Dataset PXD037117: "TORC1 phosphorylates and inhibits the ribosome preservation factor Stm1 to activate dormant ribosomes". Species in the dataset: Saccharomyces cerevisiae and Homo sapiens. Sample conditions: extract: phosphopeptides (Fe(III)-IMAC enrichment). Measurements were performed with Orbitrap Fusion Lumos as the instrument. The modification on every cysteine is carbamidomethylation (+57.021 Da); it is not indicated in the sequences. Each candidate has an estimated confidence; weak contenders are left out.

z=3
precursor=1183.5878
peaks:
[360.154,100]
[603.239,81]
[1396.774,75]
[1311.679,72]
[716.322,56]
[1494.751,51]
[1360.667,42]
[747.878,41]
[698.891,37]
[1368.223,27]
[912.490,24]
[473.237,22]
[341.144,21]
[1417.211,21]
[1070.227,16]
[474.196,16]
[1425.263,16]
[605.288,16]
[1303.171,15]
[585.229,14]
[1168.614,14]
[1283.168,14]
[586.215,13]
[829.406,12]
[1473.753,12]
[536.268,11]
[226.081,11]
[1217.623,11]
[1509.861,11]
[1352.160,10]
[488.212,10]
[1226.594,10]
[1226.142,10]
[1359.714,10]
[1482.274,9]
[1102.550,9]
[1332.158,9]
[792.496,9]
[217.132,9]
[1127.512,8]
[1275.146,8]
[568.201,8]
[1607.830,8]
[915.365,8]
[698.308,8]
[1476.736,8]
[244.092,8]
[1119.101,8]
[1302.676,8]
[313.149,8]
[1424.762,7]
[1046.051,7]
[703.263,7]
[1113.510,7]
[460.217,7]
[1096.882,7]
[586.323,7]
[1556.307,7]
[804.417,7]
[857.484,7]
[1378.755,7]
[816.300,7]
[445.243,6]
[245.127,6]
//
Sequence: [+42.0106]-SNPFDLLGNDVEDADVVVLPPKEIVKS[+79.9663]NTSSK
Probability correct: 0.65
Other contenders: [+42.0106]-SNPFDLLGNDVEDADVVVLPPKEIVKSNTSS[+79.9663]K, 0.15; [+42.0106]-SNPFDLLGNDVEDADVVVLPPKEIVKSNTS[+79.9663]SK, 0.10; [+42.0106]-SNPFDLLGNDVEDADVVVLPPKEIVKSNT[+79.9663]SSK, 0.05
The site of the modification is ambiguous.
Observed mass: 3547.742 Da
Peak labels (top candidate): 217.13 is PF-CO internal, 226.08 is b2-H2O, 244.09 is b2, 245.13 is PF internal, 313.15 is a3, 341.14 is b3, 360.15 is PFD internal, 460.22 is a4, 473.24 is PFDL internal, 474.20 is NPFD internal, 488.21 is b4, 536.27 is y5, 585.23 is b5-H2O, 586.22 is b5-NH3, 586.32 is PFDLL internal, 603.24 is b5, 605.29 is y6-H3PO4, 698.31 is b6-H2O, 698.89 is y13-H3PO4²⁺, 703.26 is y6, 716.32 is b6, 747.88 is y13²⁺, 804.42 is y14²⁺, 829.41 is b7, 1046.05 is y19²⁺, 1102.55 is y30³⁺, 1119.10 is y21-H3PO4²⁺, 1217.62 is y22²⁺, 1226.14 is y23-H3PO4²⁺, 1275.15 is y23²⁺, 1283.17 is y24-H3PO4²⁺, 1311.68 is y25-H3PO4²⁺, 1332.16 is y24²⁺, 1352.16 is y25-NH3²⁺, 1360.67 is y25²⁺, 1368.22 is y26-H3PO4²⁺, 1396.77 is y13-H3PO4, 1417.21 is y26²⁺, 1424.76 is y27-H3PO4²⁺, 1425.26 is y27-H3PO4²⁺ iso1, 1473.75 is y27²⁺, 1476.74 is y13-H2O, 1482.27 is y28-H3PO4²⁺, 1494.75 is y13, 1509.86 is y14-H3PO4, 1607.83 is y14